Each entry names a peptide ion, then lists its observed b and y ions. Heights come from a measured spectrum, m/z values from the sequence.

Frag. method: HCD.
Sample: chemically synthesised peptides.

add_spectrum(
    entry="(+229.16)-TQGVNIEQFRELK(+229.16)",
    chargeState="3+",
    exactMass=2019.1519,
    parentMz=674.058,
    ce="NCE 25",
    mz_array=np.array([331.218, 376.276, 489.360, 525.319, 618.402, 701.886, 729.409, 766.407, 781.449, 822.949, 845.478, 971.536]),
    intensity_array=np.array([20, 60, 20, 100, 40, 20, 40, 20, 40, 20, 60, 60]),
    label=["b1+", "y1+", "y2+", "y6++", "y3+", "b10++", "b5+", "b11++", "y11++", "b12++", "y12++", "b7+"]
)

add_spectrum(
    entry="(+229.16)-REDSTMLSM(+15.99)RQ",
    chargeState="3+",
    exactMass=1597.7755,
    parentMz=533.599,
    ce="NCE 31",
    mz_array=np.array([147.076, 258.161, 303.178, 315.674, 325.668, 359.190, 409.714, 475.234, 531.776, 537.245, 575.292, 650.329, 717.373, 781.370, 818.421, 882.417, 969.449]),
    intensity_array=np.array([8, 2, 1, 100, 2, 8, 6, 12, 12, 10, 8, 8, 3, 3, 3, 2, 10]),
    label=["y1+", "b2++", "y2+", "b3++", "y5++", "b4++", "b5++", "b6++", "b7++", "y4+", "b8++", "y5+", "b4+", "y6+", "b5+", "y7+", "y8+"]
)

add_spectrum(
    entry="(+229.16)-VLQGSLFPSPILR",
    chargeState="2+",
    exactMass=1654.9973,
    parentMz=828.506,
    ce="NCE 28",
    mz_array=np.array([175.119, 288.203, 329.239, 442.323, 498.340, 570.381, 585.372, 627.403, 682.425, 714.435, 827.519, 942.577, 974.587, 1029.609, 1086.631, 1158.672, 1214.689, 1327.773, 1368.809]),
    intensity_array=np.array([40, 5, 100, 58, 11, 47, 3, 13, 46, 18, 34, 9, 53, 10, 35, 12, 31, 44, 6]),
    label=["y1+", "y2+", "b1+", "b2+", "y4+", "b3+", "y5+", "b4+", "y6+", "b5+", "b6+", "y8+", "b7+", "y9+", "y10+", "b9+", "y11+", "y12+", "b11+"]
)

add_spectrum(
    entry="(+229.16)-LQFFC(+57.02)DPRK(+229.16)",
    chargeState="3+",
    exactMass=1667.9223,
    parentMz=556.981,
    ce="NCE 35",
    mz_array=np.array([315.218, 343.254, 376.276, 471.313, 618.381, 1040.507]),
    intensity_array=np.array([100, 2, 3, 3, 2, 10]),
    label=["y3++", "b1+", "y1+", "b2+", "b3+", "b6+"]
)

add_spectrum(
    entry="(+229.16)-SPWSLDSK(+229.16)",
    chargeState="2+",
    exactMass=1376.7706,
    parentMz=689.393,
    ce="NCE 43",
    mz_array=np.array([317.202, 376.276, 414.255, 463.308, 578.335, 600.334, 687.366, 691.419, 778.451, 800.450, 915.477, 964.530, 1002.509, 1061.583]),
    intensity_array=np.array([82, 23, 3, 100, 29, 11, 15, 13, 27, 3, 13, 7, 1, 17]),
    label=["b1+", "y1+", "b2+", "y2+", "y3+", "b3+", "b4+", "y4+", "y5+", "b5+", "b6+", "y6+", "b7+", "y7+"]
)

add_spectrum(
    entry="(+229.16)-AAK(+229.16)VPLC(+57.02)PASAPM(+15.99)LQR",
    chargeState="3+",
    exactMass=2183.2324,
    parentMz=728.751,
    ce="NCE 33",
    mz_array=np.array([175.119, 301.207, 303.178, 330.679, 365.255, 372.244, 414.789, 416.262, 463.315, 493.758, 519.857, 573.773, 599.873, 648.399, 660.350, 678.842, 683.918, 727.434, 731.387, 762.952, 818.419, 828.571, 884.996, 889.456, 942.523, 986.509, 1005.568, 1038.708, 1146.539, 1198.738, 1356.676]),
    intensity_array=np.array([18, 8, 2, 2, 23, 5, 89, 3, 5, 6, 61, 4, 100, 2, 10, 3, 20, 18, 4, 21, 7, 15, 2, 3, 1, 22, 2, 4, 5, 2, 4]),
    label=["y1+", "b1+", "y2+", "y5++", "b3++", "b2+", "b4++", "y3+", "b5++", "y9++", "b6++", "y10++", "b7++", "b8++", "y5+", "y12++", "b9++", "b10++", "y6+", "b11++", "y7+", "b4+", "b13++", "y8+", "y15++", "y9+", "b15++", "b6+", "y10+", "b7+", "y12+"]
)

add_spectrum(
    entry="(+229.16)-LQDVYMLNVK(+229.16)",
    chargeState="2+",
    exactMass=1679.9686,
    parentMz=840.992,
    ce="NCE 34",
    mz_array=np.array([343.254, 376.276, 471.313, 475.344, 586.340, 589.387, 685.408, 702.471, 833.512, 848.472, 979.512, 996.575, 1092.596, 1095.643, 1206.639, 1210.670, 1305.707, 1338.729]),
    intensity_array=np.array([46, 65, 22, 19, 100, 36, 39, 29, 32, 32, 32, 39, 25, 43, 23, 16, 19, 24]),
    label=["b1+", "y1+", "b2+", "y2+", "b3+", "y3+", "b4+", "y4+", "y5+", "b5+", "b6+", "y6+", "b7+", "y7+", "b8+", "y8+", "b9+", "y9+"]
)

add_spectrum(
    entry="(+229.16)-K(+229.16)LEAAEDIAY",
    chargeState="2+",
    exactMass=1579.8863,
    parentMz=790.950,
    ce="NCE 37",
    mz_array=np.array([182.081, 253.118, 486.318, 550.839, 587.428, 608.353, 664.895, 700.414, 829.555, 900.592, 971.629, 1100.672, 1215.698]),
    intensity_array=np.array([4, 2, 6, 9, 3, 100, 6, 2, 3, 2, 2, 2, 9]),
    label=["y1+", "y2+", "b5++", "b6++", "b1+", "b7++", "b8++", "b9++", "b3+", "b4+", "b5+", "b6+", "b7+"]
)

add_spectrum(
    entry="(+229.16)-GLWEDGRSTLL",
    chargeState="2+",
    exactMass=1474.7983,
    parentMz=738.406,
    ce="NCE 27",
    mz_array=np.array([245.186, 287.192, 400.276, 522.277, 565.793, 586.355, 616.317, 646.388, 672.859, 715.398, 761.415, 830.425, 890.458, 1076.537, 1189.621]),
    intensity_array=np.array([4, 6, 13, 16, 3, 8, 11, 100, 34, 17, 15, 76, 5, 8, 3]),
    label=["y2+", "b1+", "b2+", "b7++", "b8++", "b3+", "b9++", "y6+", "b10++", "b4+", "y7+", "b5+", "y8+", "y9+", "y10+"]
)

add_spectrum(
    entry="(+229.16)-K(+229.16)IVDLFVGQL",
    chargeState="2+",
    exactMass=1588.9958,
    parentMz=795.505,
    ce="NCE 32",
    mz_array=np.array([132.102, 260.160, 317.182, 416.250, 514.349, 563.319, 587.428, 587.884, 637.418, 665.929, 700.512, 729.958, 799.581, 914.608, 1027.692, 1174.760, 1273.828, 1330.850]),
    intensity_array=np.array([1, 8, 7, 4, 51, 1, 6, 100, 51, 23, 3, 17, 3, 10, 7, 10, 5, 4]),
    label=["y1+", "y2+", "y3+", "y4+", "b5++", "y5+", "b1+", "b6++", "b7++", "b8++", "b2+", "b9++", "b3+", "b4+", "b5+", "b6+", "b7+", "b8+"]
)

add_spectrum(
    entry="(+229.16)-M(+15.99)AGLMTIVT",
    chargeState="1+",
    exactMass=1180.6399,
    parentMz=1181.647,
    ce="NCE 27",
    mz_array=np.array([377.206, 448.243, 505.264, 618.348, 749.389, 850.436, 963.520, 1062.589]),
    intensity_array=np.array([10, 8, 5, 22, 35, 47, 82, 100]),
    label=["b1+", "b2+", "b3+", "b4+", "b5+", "b6+", "b7+", "b8+"]
)

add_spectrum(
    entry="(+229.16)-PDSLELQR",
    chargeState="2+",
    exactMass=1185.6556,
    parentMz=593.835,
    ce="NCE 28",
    mz_array=np.array([175.119, 303.178, 416.262, 442.250, 529.282, 545.304, 642.366, 745.420, 771.409, 884.493, 1012.551]),
    intensity_array=np.array([86, 6, 61, 100, 13, 5, 21, 64, 64, 24, 23]),
    label=["y1+", "y2+", "y3+", "b2+", "b3+", "y4+", "b4+", "y6+", "b5+", "b6+", "b7+"]
)